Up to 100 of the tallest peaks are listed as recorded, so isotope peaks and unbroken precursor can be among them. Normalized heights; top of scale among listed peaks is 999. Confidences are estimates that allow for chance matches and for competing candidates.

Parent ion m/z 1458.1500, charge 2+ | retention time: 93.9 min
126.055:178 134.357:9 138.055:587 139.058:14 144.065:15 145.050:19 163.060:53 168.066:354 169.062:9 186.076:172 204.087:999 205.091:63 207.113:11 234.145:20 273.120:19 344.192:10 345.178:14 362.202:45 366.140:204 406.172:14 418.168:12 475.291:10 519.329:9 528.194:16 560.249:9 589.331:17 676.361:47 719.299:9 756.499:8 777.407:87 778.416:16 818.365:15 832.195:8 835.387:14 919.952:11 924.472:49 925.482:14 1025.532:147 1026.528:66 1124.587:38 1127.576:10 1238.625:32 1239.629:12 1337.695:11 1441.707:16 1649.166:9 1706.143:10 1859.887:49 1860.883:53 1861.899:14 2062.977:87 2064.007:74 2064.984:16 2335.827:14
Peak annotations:
234.145 → y2+
362.202 → y3+
589.331 → y5+
676.361 → y6+
777.407 → y7+
924.472 → y8+
1025.532 → y9+
1124.587 → y10+
1238.625 → y11+
1337.695 → y12+
273.120 → b3+
835.387 → b8+
344.192 → y3-H2O+
345.178 → y3-NH3+
418.168 → b4-H2O+
818.365 → b8-NH3+
138.055 → HexNAc fragment oxonium
144.065 → HexNAc fragment oxonium
168.066 → HexNAc-2H2O oxonium
186.076 → HexNAc-H2O oxonium
204.087 → HexNAc oxonium
366.140 → HexHexNAc oxonium
528.194 → Hex2HexNAc oxonium
1859.887 → Y0+
2062.977 → Y1+
139.058 → HexNAc fragment oxonium M+1
205.091 → HexNAc oxonium M+1
778.416 → y7+ M+1
925.482 → y8+ M+1
1026.528 → y9+ M+1
1239.629 → y11+ M+1
1860.883 → Y0+ M+1
1861.899 → Y0+ M+2
Peptide call: GQSYSVN(+1054.37)VTFTSNIQSK as its M+1 isotope (probable, 90%)
Calculated mass: 2913.2761 Da; Backbone bonds with an ion: 11 of 16; Source protein: NPC intracellular cholesterol transporter 2 (NPC2, P61916); Location: 52-68

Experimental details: Sample organism: Homo sapiens. Recorded for this sample: run type: fraction series; material: kidney cortex biopsy, pooled; fraction: gel slice 21. The protease here was trypsin. Spectrometer: Q Exactive HF.